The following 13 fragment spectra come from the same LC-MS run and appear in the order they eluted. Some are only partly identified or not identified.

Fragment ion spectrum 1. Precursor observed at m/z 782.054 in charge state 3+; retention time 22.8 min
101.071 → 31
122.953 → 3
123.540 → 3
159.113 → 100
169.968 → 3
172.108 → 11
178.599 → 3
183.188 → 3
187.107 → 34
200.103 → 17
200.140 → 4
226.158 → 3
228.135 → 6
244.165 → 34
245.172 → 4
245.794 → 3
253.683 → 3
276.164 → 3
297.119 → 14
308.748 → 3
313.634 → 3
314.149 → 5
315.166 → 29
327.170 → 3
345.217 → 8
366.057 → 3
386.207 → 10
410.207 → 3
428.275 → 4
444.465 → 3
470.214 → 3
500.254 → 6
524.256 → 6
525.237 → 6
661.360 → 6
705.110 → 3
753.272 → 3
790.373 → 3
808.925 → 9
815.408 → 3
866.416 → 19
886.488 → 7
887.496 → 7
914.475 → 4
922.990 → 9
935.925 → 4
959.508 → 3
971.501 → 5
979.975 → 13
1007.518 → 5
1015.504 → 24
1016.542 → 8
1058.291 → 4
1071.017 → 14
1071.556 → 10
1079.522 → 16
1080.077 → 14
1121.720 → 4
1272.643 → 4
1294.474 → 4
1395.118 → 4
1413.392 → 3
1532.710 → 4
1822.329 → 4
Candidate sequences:
- SVQANLDQSQRGSSPQNTTTPK [0.90]
Monoisotopic mass: 2343.1415 Da | Protein's organism: Homo sapiens | Residues the ladder does not order: S1-V2, D7-Q16, N17-T19, P21-K22
Annotation:
mz,ion
159.11,a2
244.17,y2
187.11,b2
101.07,imm(Q)
315.17,b3
1015.50,y19++
866.42,y16++
200.10,int. QA
1079.52,y20++
1071.02,y20-NH3++
979.98,y18++
172.11,int. QA-CO
386.21,b4
345.22,y3
661.36,y6
228.14,int. VQ
500.25,b5
200.14,int. VQ-CO

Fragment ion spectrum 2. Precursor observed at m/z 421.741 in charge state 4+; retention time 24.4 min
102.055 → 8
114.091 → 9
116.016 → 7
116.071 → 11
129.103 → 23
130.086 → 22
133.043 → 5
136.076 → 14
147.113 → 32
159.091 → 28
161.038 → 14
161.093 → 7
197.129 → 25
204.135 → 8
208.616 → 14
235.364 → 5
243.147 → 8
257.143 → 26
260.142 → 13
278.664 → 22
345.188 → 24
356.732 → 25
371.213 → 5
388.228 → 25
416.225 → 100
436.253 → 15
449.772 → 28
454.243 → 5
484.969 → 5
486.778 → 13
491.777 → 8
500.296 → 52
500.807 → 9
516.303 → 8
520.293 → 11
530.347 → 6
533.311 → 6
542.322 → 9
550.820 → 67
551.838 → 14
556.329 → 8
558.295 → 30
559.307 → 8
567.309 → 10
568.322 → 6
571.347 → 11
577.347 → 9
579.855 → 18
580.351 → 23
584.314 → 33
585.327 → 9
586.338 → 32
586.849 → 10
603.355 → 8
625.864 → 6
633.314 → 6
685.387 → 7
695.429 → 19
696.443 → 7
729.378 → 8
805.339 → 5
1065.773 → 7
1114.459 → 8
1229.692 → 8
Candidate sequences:
- STRAPATTWPVRRGK [0.99]
Monoisotopic mass: 1682.9329 Da | Protein's organism: Homo sapiens | Residues the ladder does not order: S1-R3, P10-R13
Annotation:
mz,ion
416.23,b4
550.82,y9++
500.30,y8++
584.31,b6
586.34,y10++
147.11,y1
159.09,imm(W)
449.77,y7++
257.14,b5++
197.13,int. PV
356.73,y6++
388.23,a4
345.19,b3
129.10,y1-H2O
130.09,y1-NH3
695.43,y6-NH3
208.62,b4++
491.78,y8-NH3++
204.14,y2
161.09,a2
625.86,y11-H2O++

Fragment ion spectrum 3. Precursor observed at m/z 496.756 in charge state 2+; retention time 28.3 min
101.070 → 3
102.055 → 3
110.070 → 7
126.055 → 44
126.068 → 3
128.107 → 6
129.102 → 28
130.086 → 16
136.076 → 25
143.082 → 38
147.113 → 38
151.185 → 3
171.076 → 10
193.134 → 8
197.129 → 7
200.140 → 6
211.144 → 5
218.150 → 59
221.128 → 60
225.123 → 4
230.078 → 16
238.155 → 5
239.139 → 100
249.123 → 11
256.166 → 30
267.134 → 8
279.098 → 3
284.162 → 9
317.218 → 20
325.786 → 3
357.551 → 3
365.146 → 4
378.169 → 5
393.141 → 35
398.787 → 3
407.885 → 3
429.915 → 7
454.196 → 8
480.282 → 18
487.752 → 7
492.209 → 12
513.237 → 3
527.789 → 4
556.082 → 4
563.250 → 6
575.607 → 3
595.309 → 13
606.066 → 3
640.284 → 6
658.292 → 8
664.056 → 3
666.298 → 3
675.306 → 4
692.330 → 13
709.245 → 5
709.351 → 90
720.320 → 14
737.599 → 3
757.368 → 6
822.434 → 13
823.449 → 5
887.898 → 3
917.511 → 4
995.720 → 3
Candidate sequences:
- (+42.01)-QINDYVAK [0.99]
Monoisotopic mass: 991.4975 Da | Protein's organism: Homo sapiens | Residues the ladder does not order: none
Annotation:
mz,ion
709.35,y6
218.15,y2
143.08,a1
147.11,y1
393.14,int. NDY
256.17,a2
129.10,y1-H2O
136.08,imm(Y)
317.22,y3
480.28,y4
230.08,int. ND
130.09,y1-NH3
595.31,y5
822.43,y7
692.33,y6-NH3
492.21,int. NDYV
171.08,b1
284.16,b2
267.13,b2-NH3
487.75,precursor-H2O++
200.14,y2-H2O
378.17,int. DYV
279.10,int. DY
101.07,imm(Q)

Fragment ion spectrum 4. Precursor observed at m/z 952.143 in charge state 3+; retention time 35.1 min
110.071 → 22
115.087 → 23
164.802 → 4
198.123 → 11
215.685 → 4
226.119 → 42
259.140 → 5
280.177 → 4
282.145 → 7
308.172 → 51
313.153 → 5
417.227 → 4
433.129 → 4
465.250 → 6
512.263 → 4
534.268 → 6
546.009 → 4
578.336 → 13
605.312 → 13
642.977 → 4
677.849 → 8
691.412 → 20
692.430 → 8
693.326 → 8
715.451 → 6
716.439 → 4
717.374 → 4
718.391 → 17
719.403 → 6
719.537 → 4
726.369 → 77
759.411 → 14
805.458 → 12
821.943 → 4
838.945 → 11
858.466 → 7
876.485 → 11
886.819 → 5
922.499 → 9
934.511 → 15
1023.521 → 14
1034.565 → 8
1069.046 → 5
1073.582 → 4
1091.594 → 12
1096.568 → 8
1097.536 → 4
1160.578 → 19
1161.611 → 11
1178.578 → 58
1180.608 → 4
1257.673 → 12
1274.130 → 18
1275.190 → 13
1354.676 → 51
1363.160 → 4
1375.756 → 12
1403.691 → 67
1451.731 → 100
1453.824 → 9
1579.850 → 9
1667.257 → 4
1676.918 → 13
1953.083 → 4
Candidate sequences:
- LGHPEALSAGTGSPQPPSFTYAQQREK [0.90]
Monoisotopic mass: 2853.4046 Da | Protein's organism: Homo sapiens | Residues the ladder does not order: L1-H3, P4-E5, S8-S13, P14-Q15, P17-F19, T20-Y21, A22-K27
Annotation:
mz,ion
1451.73,y12
726.37,y12++
1403.69,b15
1178.58,b13
1354.68,y11
308.17,b3
226.12,int. PQ
110.07,imm(H)
1160.58,b13-H2O
1274.13,y24++
718.39,b7
759.41,y6
1023.52,y8
605.31,b6
198.12,int. PQ-CO
693.33,int. PPSFTY
677.85,y11++
282.15,int. PPS
534.27,b5
313.15,int. SPQ
512.26,y8++
280.18,a3

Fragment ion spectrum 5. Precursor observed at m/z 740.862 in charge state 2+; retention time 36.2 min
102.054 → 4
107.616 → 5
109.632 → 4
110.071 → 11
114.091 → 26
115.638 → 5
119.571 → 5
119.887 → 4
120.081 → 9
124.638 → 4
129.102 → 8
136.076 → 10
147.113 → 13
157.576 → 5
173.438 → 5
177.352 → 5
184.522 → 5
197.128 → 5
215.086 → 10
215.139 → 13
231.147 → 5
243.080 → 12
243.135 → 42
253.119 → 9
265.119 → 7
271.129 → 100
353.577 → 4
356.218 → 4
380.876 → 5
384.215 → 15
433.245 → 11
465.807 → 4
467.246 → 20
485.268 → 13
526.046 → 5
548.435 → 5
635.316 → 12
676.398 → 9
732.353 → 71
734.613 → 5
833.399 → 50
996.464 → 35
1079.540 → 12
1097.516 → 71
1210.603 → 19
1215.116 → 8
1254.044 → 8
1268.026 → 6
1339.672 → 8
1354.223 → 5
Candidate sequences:
- (+42.01)-VEITYTPSDGTQK [0.99]
Monoisotopic mass: 1479.7093 Da | Protein's organism: Homo sapiens | Residues the ladder does not order: V1-E2, P7-D9, G10-Q12
Annotation:
mz,ion
271.13,b2
1097.52,y10
732.35,y7
833.40,y8
243.14,a2
996.46,y9
114.09,a1
467.25,b4-H2O
1210.60,y11
384.22,b3
147.11,y1
215.14,int. IT
485.27,b4
433.25,y4
136.08,imm(Y)
253.12,b2-H2O
129.10,y1-H2O
265.12,int. TY
197.13,int. IT-H2O
102.05,imm(E)
356.22,a3

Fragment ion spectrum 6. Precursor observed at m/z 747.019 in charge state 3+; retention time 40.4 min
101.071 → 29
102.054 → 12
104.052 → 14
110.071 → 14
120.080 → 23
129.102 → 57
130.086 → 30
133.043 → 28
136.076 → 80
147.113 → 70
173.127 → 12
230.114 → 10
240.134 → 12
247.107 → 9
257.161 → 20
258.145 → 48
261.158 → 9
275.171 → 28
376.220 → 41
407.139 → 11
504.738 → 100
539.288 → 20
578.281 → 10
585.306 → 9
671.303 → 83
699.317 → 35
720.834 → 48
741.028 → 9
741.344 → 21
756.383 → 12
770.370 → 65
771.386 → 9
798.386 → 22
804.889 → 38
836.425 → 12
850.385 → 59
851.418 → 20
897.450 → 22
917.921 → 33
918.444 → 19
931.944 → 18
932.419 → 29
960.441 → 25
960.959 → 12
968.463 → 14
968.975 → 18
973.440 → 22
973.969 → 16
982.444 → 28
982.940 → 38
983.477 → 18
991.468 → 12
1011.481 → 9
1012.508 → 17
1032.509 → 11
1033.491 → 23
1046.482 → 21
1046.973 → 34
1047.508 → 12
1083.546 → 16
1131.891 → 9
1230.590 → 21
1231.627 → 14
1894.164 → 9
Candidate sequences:
- RRTMGYQDFADVVC(+57.02)YTQK with an M+1 precursor [0.90]
Monoisotopic mass: 2237.0358 Da | Protein's organism: Homo sapiens | Residues the ladder does not order: R1-D8, A10-D11
Annotation:
mz,ion
504.74,b8++
671.30,b11++
136.08,imm(Y)
147.11,y1
770.37,b13++
850.39,b14++
129.10,y1-H2O
258.15,y2-NH3
720.83,b12++
376.22,y3
982.94,b16++ 13C
699.32,y5
130.09,y1-NH3
101.07,imm(Q)
275.17,y2
133.04,imm(C(cam))
982.44,b16++
120.08,imm(F)
798.39,y6
897.45,y7
973.44,b16-H2O++
1046.48,b17++
1230.59,y10
539.29,y4
257.16,y2-H2O
104.05,imm(M)
578.28,b9++
230.11,int. TQ

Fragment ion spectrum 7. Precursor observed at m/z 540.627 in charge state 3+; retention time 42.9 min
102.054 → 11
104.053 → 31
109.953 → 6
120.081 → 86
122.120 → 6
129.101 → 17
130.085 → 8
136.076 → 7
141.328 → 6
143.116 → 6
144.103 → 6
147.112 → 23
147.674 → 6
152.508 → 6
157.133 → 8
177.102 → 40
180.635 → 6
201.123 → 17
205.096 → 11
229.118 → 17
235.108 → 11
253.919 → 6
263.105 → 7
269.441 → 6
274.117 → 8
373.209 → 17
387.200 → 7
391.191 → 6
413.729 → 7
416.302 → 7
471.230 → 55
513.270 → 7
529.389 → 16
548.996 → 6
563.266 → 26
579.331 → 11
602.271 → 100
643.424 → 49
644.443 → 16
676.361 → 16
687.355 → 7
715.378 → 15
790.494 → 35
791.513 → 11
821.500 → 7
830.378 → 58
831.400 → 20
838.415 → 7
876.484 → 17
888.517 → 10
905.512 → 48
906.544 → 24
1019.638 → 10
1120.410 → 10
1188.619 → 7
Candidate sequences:
- NRAEMIDFNIRIK [0.99]
Monoisotopic mass: 1618.8613 Da | Protein's organism: Homo sapiens | Residues the ladder does not order: N1-E4, R11-I12
Annotation:
mz,ion
602.27,b5
120.08,imm(F)
830.38,b7
471.23,b4
643.42,y5
905.51,y7
790.49,y6
104.05,imm(M)
147.11,y1
129.10,y1-H2O
201.12,int. ID-CO
229.12,int. ID
529.39,y4
235.11,int. DF-CO
102.05,imm(E)
130.09,y1-NH3
263.11,int. DF
416.30,y3

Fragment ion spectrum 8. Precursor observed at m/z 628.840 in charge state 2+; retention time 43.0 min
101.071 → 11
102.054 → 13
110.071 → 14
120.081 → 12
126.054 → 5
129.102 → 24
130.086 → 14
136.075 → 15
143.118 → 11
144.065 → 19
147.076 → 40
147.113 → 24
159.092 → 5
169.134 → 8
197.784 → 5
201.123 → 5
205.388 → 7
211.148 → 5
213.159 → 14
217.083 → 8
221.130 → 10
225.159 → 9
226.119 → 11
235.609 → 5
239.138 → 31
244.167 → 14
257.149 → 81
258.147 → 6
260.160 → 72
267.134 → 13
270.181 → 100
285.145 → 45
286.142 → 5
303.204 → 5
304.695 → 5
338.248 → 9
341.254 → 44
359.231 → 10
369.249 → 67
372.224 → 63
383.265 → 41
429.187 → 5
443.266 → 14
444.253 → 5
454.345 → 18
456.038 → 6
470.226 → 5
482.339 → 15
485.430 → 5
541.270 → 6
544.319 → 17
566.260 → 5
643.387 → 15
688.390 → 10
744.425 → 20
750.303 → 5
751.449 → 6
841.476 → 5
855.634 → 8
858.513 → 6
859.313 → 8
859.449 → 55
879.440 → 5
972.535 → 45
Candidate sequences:
- (+42.01)-ELLDTVTAPQK [0.99]
Monoisotopic mass: 1255.6660 Da | Protein's organism: Homo sapiens | Residues the ladder does not order: E1-L2, T5-T7, P9-Q10
Annotation:
mz,ion
257.15,a2
372.22,y3
859.45,y8
285.15,b2
972.54,y9
129.10,y1-H2O
147.11,y1
744.43,y7
144.07,a1
130.09,y1-NH3
443.27,y4
267.13,b2-H2O
102.05,imm(E)
101.07,imm(Q)
258.15,y2-NH3

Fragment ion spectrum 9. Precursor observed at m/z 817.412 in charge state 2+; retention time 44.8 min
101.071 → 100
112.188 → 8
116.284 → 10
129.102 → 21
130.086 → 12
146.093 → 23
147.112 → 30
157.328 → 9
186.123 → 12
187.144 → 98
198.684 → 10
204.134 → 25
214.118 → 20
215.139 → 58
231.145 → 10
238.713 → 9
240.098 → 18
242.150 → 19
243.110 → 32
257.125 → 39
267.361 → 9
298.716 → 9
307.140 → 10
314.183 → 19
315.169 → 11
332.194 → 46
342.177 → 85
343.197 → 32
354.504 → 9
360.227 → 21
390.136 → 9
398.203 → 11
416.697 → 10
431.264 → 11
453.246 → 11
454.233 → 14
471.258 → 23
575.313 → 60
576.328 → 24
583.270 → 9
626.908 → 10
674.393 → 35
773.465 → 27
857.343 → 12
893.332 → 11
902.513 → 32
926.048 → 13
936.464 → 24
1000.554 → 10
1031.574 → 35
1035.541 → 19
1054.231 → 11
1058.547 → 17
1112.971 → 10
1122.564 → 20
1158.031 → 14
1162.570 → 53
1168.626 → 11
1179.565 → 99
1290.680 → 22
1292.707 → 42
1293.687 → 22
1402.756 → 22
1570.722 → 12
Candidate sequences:
- TLQQMEEVVGSVQGK with an M+1 precursor [0.90]
Monoisotopic mass: 1631.8189 Da | Protein's organism: Homo sapiens | Residues the ladder does not order: T1-L2, M5-E7, G10-S11
Annotation:
mz,ion
101.07,imm(Q)
187.14,a2
575.31,y6
215.14,b2
1162.57,y11
332.19,y3
674.39,y7
343.20,b3
147.11,y1
773.47,y8
204.13,y2
471.26,b4
129.10,y1-H2O
314.18,y3-H2O
454.23,b4-NH3
130.09,y1-NH3
186.12,y2-H2O
315.17,y3-NH3
431.26,y4
453.25,b4-H2O
390.14,int. MEE

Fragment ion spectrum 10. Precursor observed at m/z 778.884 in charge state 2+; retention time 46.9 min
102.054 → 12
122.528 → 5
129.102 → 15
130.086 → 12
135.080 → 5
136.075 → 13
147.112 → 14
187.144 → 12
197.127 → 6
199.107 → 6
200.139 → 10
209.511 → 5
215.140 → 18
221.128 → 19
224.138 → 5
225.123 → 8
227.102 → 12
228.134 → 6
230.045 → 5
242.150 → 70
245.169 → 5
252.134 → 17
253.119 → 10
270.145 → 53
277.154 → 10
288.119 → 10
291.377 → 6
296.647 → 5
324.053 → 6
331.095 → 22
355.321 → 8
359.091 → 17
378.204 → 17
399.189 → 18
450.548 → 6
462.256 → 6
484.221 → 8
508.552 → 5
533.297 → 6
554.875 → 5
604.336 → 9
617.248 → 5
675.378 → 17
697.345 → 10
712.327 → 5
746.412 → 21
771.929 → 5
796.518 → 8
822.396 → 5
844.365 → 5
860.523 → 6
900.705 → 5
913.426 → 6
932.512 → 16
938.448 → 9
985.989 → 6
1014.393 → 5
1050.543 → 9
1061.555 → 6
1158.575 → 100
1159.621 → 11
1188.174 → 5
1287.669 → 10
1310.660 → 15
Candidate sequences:
- (+42.01)-NLEPEWAAAASEVK [0.99]
Monoisotopic mass: 1555.7518 Da | Protein's organism: Homo sapiens | Residues the ladder does not order: N1-L2, P4-W6, S11-V13
Annotation:
mz,ion
1158.58,y11
242.15,a2
270.15,b2
746.41,y8
399.19,b3
252.13,b2-H2O
675.38,y7
129.10,y1-H2O
147.11,y1
227.10,int. EP
102.05,imm(E)
130.09,y1-NH3
253.12,b2-NH3
288.12,int. ASE
604.34,y6
484.22,int. PEWA
533.30,y5
462.26,y4
199.11,int. EP-CO

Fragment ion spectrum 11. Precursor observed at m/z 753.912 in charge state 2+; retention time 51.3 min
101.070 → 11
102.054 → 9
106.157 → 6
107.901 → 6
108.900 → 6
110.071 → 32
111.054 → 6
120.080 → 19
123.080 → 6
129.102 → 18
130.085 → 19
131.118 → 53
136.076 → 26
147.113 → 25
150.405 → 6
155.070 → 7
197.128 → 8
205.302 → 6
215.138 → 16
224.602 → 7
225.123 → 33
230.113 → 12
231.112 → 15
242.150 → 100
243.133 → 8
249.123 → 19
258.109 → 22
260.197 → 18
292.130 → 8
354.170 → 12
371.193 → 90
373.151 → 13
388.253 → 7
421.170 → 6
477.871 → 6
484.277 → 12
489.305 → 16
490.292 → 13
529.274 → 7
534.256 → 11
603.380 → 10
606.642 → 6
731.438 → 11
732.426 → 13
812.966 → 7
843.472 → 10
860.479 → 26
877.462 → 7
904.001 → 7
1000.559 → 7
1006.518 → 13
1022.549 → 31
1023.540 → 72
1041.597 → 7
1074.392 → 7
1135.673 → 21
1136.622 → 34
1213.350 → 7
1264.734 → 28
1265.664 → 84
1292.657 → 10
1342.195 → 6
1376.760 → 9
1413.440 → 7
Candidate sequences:
- LQEIYQELTELK [0.50]
- LQEIYQ(+0.98)ELTQLK [0.25]
- LQEIYQELTQ(+0.98)LK [0.15]
Annotation for the first candidate:
mz,ion
242.15,b2
371.19,b3
1265.66,y10
1023.54,y8
1136.62,y9
225.12,b2-NH3
860.48,y7
136.08,imm(Y)
147.11,y1
258.11,int. QE
130.09,y1-NH3
129.10,y1-H2O
260.20,y2
215.14,int. LT
490.29,y4
1006.52,y8-NH3
484.28,b4
354.17,b3-NH3
230.11,int. QE-CO
534.26,int. QEIY
101.07,imm(Q)
102.05,imm(E)
243.13,int. EI
197.13,int. LT-H2O
292.13,int. YQ
421.17,int. YQE

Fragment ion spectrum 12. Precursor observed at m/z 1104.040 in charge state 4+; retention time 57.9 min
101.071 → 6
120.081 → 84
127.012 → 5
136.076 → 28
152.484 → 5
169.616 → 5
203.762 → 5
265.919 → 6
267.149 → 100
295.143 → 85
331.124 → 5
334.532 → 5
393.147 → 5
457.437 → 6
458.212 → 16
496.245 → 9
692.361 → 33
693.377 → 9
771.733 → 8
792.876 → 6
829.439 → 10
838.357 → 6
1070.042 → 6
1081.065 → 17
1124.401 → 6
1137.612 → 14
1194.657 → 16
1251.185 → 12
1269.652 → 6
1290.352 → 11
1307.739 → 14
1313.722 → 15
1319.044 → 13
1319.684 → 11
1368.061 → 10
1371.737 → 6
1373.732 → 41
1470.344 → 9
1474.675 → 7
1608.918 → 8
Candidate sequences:
- FFYSDQNVDSRDPVQLNLLYVQARDDILN(+0.98)GSHPVSFDK [0.25]
- FFYSDQN(+0.98)VDSRDPVQLNLLYVQARDDILNGSHPVSFDK [0.10]
- FFYSDQNVDSRDPVQLN(+0.98)LLYVQARDDILNGSHPVSFDK [0.05]
- FFYSDQNVDSRDPVQLNLLYVQARDDILNGSHPVSFDK with an M+1 precursor [0.05]
Annotation for the first candidate:
mz,ion
267.15,a2
295.14,b2
120.08,imm(F)
692.36,y6
136.08,imm(Y)
458.21,b3
496.25,y4
101.07,imm(Q)
331.12,int. SDQ

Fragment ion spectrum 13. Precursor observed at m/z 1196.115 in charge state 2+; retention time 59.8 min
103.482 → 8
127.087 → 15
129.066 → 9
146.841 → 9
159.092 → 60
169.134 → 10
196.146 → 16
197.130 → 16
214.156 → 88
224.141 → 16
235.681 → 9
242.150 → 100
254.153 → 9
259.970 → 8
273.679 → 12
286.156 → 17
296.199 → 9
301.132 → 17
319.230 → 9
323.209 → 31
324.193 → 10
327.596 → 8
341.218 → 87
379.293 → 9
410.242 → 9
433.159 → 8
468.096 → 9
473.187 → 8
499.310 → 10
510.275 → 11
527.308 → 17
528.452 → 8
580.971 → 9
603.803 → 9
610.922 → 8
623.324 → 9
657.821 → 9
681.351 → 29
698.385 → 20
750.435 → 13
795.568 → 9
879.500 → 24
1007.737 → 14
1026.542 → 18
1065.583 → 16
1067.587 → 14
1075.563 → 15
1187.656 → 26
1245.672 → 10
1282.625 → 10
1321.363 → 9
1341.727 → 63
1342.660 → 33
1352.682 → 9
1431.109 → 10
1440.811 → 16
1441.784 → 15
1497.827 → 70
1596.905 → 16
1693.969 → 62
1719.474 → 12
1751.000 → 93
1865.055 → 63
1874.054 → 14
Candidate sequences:
- QIVWNGPVGVFEWEAFARGTK [0.60]
Annotation:
mz,ion
242.15,b2
214.16,a2
341.22,b3
159.09,imm(W)
323.21,b3-H2O
681.35,b6-NH3
527.31,b4
224.14,b2-H2O
1075.56,y19++
750.44,y7
510.28,b4-NH3
499.31,a4
324.19,b3-NH3
254.15,int. GPV
623.32,b5-H2O

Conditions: Sample origin: Homo sapiens. Digestion enzyme: trypsin. Fragment ions were generated by HCD.